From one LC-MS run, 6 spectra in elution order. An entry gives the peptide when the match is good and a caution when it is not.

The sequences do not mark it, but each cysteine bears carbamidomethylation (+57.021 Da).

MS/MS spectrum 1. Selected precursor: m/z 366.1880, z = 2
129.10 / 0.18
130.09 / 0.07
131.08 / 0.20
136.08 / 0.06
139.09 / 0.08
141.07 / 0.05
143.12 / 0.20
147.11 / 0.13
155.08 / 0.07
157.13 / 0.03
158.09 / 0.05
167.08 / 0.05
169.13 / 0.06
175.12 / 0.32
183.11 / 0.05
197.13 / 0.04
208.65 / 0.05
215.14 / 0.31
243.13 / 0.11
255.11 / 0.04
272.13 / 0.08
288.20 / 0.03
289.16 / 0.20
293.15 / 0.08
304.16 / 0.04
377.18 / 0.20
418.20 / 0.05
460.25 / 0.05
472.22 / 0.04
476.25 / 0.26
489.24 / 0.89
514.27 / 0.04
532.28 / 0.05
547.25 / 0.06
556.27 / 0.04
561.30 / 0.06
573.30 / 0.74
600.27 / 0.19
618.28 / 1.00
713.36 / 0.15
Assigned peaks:
- y1 +R, 175.12
- y2 +E, 304.16
- y5 +GAG, 489.24
- y6 +E, 618.28
- b2 +LE, 243.13
- y1-NH3, 158.09
- y5-NH3, 472.22
- y6-H2O, 600.27
- a2, 215.14
Ranked matches:
- LEGAGER (fairly confident)

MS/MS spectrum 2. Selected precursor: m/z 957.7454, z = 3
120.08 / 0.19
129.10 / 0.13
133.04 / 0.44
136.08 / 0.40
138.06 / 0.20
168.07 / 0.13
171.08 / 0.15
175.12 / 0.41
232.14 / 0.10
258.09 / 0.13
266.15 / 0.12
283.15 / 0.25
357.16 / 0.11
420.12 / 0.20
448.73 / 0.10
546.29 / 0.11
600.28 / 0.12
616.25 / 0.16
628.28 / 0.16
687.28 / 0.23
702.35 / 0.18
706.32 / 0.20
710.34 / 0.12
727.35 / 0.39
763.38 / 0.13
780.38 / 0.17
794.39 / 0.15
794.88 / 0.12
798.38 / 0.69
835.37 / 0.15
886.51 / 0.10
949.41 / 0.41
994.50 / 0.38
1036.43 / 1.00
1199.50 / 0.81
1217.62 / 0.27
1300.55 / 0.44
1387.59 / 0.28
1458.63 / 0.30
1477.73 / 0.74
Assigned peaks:
- y1 +R, 175.12
- y4 +ELQ[+0.9840], 546.29
- y5 +C, 706.32
- y6 +E, 835.37
- y7 +N, 949.41
- y8 +S, 1036.43
- y9 +Y, 1199.50
- y10 +T, 1300.55
- y11 +S, 1387.59
- y12 +A, 1458.63
- b6, 628.28
- b7 +V, 727.35
- b8 +A, 798.38
- b10 +PV, 994.50
- b8-H2O, 780.38
- a6, 600.28
- internal PC, 258.09
- internal PVC, 357.16
- internal CGSD, 420.12
- immonium C(cam), 133.04
- immonium Y, 136.08
Ranked matches:
- SPCPSVVAPVCGSDASTYSNECELQ[+0.9840]R (fairly confident)

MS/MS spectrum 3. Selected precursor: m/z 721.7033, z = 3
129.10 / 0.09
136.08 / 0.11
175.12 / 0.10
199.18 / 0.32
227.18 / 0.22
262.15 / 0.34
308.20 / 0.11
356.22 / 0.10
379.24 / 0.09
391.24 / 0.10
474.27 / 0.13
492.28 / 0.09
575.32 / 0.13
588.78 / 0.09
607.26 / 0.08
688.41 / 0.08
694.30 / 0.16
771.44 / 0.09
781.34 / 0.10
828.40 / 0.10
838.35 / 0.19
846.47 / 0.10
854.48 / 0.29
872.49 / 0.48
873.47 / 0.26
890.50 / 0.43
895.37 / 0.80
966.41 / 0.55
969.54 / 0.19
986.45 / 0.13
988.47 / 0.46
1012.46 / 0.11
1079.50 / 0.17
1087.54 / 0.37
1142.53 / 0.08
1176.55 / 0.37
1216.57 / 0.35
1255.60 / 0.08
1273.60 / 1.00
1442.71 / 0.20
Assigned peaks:
- y1 +R, 175.12
- y2 +S, 262.15
- y5 +TED, 607.26
- y6 +S, 694.30
- y7 +S, 781.34
- y8 +G, 838.35
- y9 +G, 895.37
- y10 +A, 966.41
- y11 +L, 1079.50
- y12 +P, 1176.55
- y12 2+, 588.78
- y13 +P, 1273.60
- b4, 379.24
- b5 +P[+15.9949], 492.28
- b9, 890.50
- y13-H2O, 1255.60
- b5-H2O, 474.27
- b8-H2O, 771.44
- b9-H2O, 872.49
- b10-H2O, 969.54
- internal PPL, 308.20
- internal PAPP[+15.9949]PV, 575.32
Ranked matches:
- LPAPP[+15.9949]PVTTPPLAGGSSTEDSR (tentative)
- LP[+15.9949]APPPVTTPPLAGGSSTEDSR (doubtful)
- LPAP[+15.9949]PPVTTPPLAGGSSTEDSR (doubtful)
- LPAPPP[+15.9949]VTTPPLAGGSSTEDSR (doubtful)
Positional isomers that this scan does not fully resolve.

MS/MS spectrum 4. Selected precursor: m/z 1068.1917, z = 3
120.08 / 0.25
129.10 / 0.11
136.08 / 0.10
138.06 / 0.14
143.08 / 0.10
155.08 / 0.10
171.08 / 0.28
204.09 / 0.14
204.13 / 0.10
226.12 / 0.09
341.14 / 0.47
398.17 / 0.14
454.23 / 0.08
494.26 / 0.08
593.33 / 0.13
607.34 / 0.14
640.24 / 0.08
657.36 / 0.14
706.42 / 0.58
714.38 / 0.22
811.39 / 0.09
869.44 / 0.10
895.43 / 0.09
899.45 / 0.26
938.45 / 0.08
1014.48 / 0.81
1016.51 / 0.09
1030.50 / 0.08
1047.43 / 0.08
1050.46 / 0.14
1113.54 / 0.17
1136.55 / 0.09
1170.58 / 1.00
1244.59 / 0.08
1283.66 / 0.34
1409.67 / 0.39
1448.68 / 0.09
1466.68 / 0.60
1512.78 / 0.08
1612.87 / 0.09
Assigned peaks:
- y2 +GK, 204.13
- y6, 657.36
- y7 +G, 714.38
- y9 +GQ, 899.45
- y10 +N[+0.9840], 1014.48
- y11 +V, 1113.54
- y12 +G, 1170.58
- y13 +I, 1283.66
- b6, 593.33
- b7 +I, 706.42
- b14, 1409.67
- b15 +G, 1466.68
- y1-H2O, 129.10
- b15-H2O, 1448.68
- internal PG, 155.08
- internal AGP, 226.12
- internal DAGP, 341.14
- internal PNLE, 454.23
- internal PGPLE, 494.26
- internal PGPLEI, 607.34
Ranked matches:
- VPGPLEIPSGM[+15.9949]EDAGPGADIIGVN[+0.9840]GQGPNLEGK (doubtful)
- VPGPLEIPSGMEDAGP[+15.9949]GADIIGVN[+0.9840]GQGPNLEGK (doubtful)
- VPGPLEIP[+15.9949]SGMEDAGPGADIIGVN[+0.9840]GQGPNLEGK (doubtful)
Positional isomers that this scan does not fully resolve.

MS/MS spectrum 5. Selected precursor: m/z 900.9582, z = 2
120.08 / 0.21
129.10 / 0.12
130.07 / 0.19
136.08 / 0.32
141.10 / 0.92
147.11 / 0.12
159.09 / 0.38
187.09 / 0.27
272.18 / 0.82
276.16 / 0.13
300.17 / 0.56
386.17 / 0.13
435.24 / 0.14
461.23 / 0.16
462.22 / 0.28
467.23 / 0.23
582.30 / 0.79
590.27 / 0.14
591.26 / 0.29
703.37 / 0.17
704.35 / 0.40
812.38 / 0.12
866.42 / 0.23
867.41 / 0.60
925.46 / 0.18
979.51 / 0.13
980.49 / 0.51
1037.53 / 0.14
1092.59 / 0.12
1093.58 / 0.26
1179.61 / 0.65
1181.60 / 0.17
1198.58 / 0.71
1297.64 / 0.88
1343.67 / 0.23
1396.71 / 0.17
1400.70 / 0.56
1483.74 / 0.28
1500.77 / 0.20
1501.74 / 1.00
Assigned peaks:
- y1 +K, 147.11
- y2 +E, 276.16
- y4 +GQ[+0.9840], 462.22
- y5 +E, 591.26
- y6 +L, 704.35
- y7 +Y, 867.41
- y8 +L, 980.49
- y9 +L, 1093.58
- y11 +YS, 1343.67
- y12 +G, 1400.70
- y13 +T, 1501.74
- b2 +LW, 300.17
- b12, 1396.71
- y1-H2O, 129.10
- y13-H2O, 1483.74
- a2, 272.18
- immonium Y, 136.08
- immonium W, 159.09
Ranked matches:
- LWTGYSLLYLEGQ[+0.9840]EK (fairly confident)

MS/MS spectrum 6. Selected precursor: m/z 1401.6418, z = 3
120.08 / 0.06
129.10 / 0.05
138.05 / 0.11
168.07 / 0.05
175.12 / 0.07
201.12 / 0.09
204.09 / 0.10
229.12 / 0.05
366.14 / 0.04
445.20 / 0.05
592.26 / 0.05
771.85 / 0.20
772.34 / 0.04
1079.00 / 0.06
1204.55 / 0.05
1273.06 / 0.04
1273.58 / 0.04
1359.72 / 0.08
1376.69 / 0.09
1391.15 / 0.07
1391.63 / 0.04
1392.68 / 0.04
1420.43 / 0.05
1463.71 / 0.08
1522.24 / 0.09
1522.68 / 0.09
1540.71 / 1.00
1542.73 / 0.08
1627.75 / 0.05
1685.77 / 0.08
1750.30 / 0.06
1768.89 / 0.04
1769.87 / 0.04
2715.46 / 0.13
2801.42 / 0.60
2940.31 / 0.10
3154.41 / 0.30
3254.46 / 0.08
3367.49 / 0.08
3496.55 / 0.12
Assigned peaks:
- y1 +R, 175.12
- y13, 1540.71
- y24, 2940.31
- y26 +LT, 3154.41
- y28 +NV, 3367.49
- y29 +E, 3496.55
- b2 +DL, 229.12
- b4 +TD, 445.20
- b5 +F, 592.26
- b21 2+, 1273.58
- y13-H2O, 1522.68
- a2, 201.12
- immonium F, 120.08
Ranked matches:
- DLTDFLENVLTCHVCLDICNIDPSCGFGSWRPSFR via the M+2 peak (fairly confident)

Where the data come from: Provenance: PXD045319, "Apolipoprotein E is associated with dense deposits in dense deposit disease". Taxon: Homo sapiens. Recorded for this sample: material: laser-microdissected glomeruli (FFPE kidney biopsy). Digestion was done with trypsin.